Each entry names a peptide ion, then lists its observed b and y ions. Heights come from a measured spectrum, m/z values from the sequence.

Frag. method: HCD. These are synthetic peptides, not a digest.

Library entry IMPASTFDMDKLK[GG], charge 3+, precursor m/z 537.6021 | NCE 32
245.132 [60] "b2",
261.156 [80] "y1",
374.240 [41] "y2",
374.705 [6] "y5²⁺",
432.218 [9] "y6²⁺",
502.335 [41] "y3",
599.792 [5] "y9²⁺",
617.362 [82] "y4",
675.825 [5] "b12²⁺",
683.837 [100] "y11²⁺",
748.402 [62] "y5",
863.429 [92] "y6",
994.437 [7] "b9",
1010.498 [50] "y7",
1111.545 [23] "y8",
1198.577 [58] "y9",
1269.614 [29] "y10"

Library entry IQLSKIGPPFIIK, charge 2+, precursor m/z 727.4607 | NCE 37
147.113 [25] "y1",
242.150 [100] "b2",
260.197 [23] "y2",
355.234 [16] "b3",
373.281 [7] "y3",
419.263 [2] "b8²⁺",
442.266 [3] "b4",
467.790 [2] "b9²⁺",
506.831 [2] "y9²⁺",
520.349 [2] "y4",
541.324 [2] "b10²⁺",
550.347 [2] "y10²⁺",
570.361 [4] "b5",
617.402 [8] "y5",
670.919 [1] "y12²⁺",
683.445 [9] "b6",
714.455 [35] "y6",
740.466 [5] "b7",
771.476 [42] "y7",
837.519 [1] "b8",
884.560 [22] "y8",
1012.655 [9] "y9",
1081.641 [8] "b10",
1099.687 [18] "y10",
1194.724 [4] "b11",
1212.771 [13] "y11"

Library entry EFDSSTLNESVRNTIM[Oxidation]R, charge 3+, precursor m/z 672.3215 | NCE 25
277.118 [10] "b2",
392.145 [3] "b3",
403.719 [3] "y6²⁺",
479.177 [1] "b4",
496.769 [8] "y8²⁺",
561.290 [12] "y9²⁺",
618.312 [47] "y10²⁺",
674.854 [53] "y11²⁺",
725.378 [79] "y12²⁺",
768.894 [88] "y13²⁺",
812.410 [62] "y14²⁺",
869.923 [100] "y15²⁺",
943.457 [4] "y16²⁺"

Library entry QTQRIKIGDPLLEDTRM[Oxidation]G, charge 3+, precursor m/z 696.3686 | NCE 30
230.114 [4] "b2",
378.230 [2] "b6²⁺",
434.772 [15] "b7²⁺",
463.283 [6] "b8²⁺",
480.223 [43] "y4",
514.273 [2] "b4",
520.796 [100] "b9²⁺",
524.261 [57] "y9²⁺",
569.322 [9] "b10²⁺",
595.250 [17] "y5",
625.864 [17] "b11²⁺",
627.357 [13] "b5",
682.406 [11] "b12²⁺",
724.293 [45] "y6",
746.928 [4] "b13²⁺",
755.452 [13] "b6",
804.441 [28] "b14²⁺",
837.377 [53] "y7",
868.536 [6] "b7",
925.558 [4] "b8",
929.496 [2] "y16²⁺",
950.461 [15] "y8",
980.020 [4] "y17²⁺",
1040.585 [43] "b9",
1047.514 [55] "y9",
1219.562 [9] "y11"

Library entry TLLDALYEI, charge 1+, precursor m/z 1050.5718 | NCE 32
215.139 [58] "b2",
328.223 [22] "b3",
443.250 [36] "b4",
514.287 [100] "b5",
627.371 [33] "b6"

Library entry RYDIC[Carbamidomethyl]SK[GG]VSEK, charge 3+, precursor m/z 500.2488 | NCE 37
147.113 [14] "y1",
276.155 [6] "y2",
320.172 [5] "b2",
363.187 [26] "y3",
435.199 [100] "b3",
462.256 [24] "y4",
548.283 [34] "b4",
704.394 [6] "y5",
708.313 [9] "b5",
791.426 [12] "y6",
795.345 [9] "b6",
951.456 [4] "y7"

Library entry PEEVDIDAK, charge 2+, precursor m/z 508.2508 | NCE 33
147.113 [40] "y1",
218.150 [100] "y2",
227.103 [68] "b2",
333.177 [30] "y3",
356.145 [47] "b3",
446.261 [29] "y4",
561.288 [24] "y5",
570.241 [27] "b5",
660.356 [25] "y6",
683.325 [5] "b6",
789.399 [55] "y7",
798.352 [14] "b7",
918.441 [50] "y8"

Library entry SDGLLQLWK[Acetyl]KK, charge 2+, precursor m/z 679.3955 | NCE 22
147.113 [10] "y1",
260.088 [8] "b3",
275.208 [9] "y2",
373.172 [14] "b4",
445.313 [10] "y3",
486.256 [9] "b5",
493.313 [12] "y7²⁺",
549.855 [4] "y8²⁺",
578.366 [100] "y9²⁺",
614.314 [7] "b6",
631.393 [19] "y4",
635.880 [6] "y10²⁺",
727.398 [9] "b7",
744.477 [17] "y5",
872.535 [28] "y6",
913.478 [6] "b8",
985.619 [20] "y7",
1083.583 [8] "b9",
1211.678 [6] "b10"

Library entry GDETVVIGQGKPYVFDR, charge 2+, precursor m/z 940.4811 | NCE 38
173.056 [23] "b2",
175.119 [49] "y1",
290.146 [7] "y2",
302.098 [20] "b3",
403.146 [40] "b4",
437.214 [16] "y3",
502.214 [24] "b5",
536.283 [11] "y4",
583.801 [5] "y10²⁺",
601.283 [7] "b6",
689.878 [4] "y12²⁺",
699.346 [5] "y5",
796.399 [82] "y6",
924.494 [10] "y7",
981.515 [40] "y8",
1109.574 [11] "y9",
1166.595 [100] "y10",
1279.679 [62] "y11",
1378.748 [37] "y12",
1477.816 [6] "y13"

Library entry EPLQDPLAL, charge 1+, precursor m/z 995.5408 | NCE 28
203.139 [3] "y2",
227.103 [3] "b2",
316.223 [4] "y3",
340.187 [4] "b3",
413.276 [100] "y4",
468.245 [17] "b4",
528.303 [21] "y5",
583.272 [53] "b5",
656.361 [11] "y6",
680.325 [4] "b6",
769.445 [3] "y7",
793.409 [23] "b7",
864.446 [49] "b8",
866.498 [5] "y8"

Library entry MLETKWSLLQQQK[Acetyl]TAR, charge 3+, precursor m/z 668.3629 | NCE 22
245.132 [19] "b2",
246.156 [5] "y2",
347.204 [8] "y3",
374.174 [5] "b3",
387.217 [4] "y6²⁺",
451.246 [16] "y7²⁺",
507.788 [12] "y8²⁺",
517.309 [24] "y4",
551.802 [16] "b9²⁺",
615.831 [19] "b10²⁺",
645.368 [20] "y5",
679.860 [8] "b11²⁺",
773.426 [32] "y6",
815.457 [20] "y13²⁺",
879.979 [100] "y14²⁺",
901.485 [24] "y7",
936.521 [34] "y15²⁺",
989.512 [17] "b8",
1014.569 [5] "y8",
1102.597 [15] "b9"

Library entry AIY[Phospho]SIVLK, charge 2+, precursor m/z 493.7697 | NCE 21
147.113 [11] "y1",
185.128 [28] "b2",
260.197 [10] "y2",
359.265 [5] "y3",
428.158 [6] "b3",
458.251 [27] "y7²⁺",
472.349 [2] "y4",
515.190 [3] "b4",
559.381 [8] "y5",
628.274 [4] "b5",
727.343 [9] "b6",
802.411 [100] "y6",
840.427 [3] "b7",
915.495 [2] "y7"

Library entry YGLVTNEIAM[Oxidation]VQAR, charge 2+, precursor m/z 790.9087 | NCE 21
175.119 [8] "y1",
221.092 [10] "b2",
246.156 [15] "y2",
334.176 [51] "b3",
374.215 [23] "y3",
433.245 [31] "b4",
473.283 [18] "y4",
534.292 [10] "b5",
574.790 [8] "y10²⁺",
620.318 [21] "y5",
624.324 [21] "y11²⁺",
648.335 [8] "b6",
680.866 [10] "y12²⁺",
691.356 [69] "y6",
709.377 [3] "y13²⁺",
777.378 [13] "b7",
804.440 [49] "y7",
890.462 [15] "b8",
933.482 [26] "y8",
961.499 [8] "b9",
1047.525 [46] "y9",
1108.534 [8] "b10",
1148.573 [100] "y10",
1207.603 [10] "b11",
1247.641 [18] "y11",
1335.661 [5] "b12",
1406.698 [5] "b13"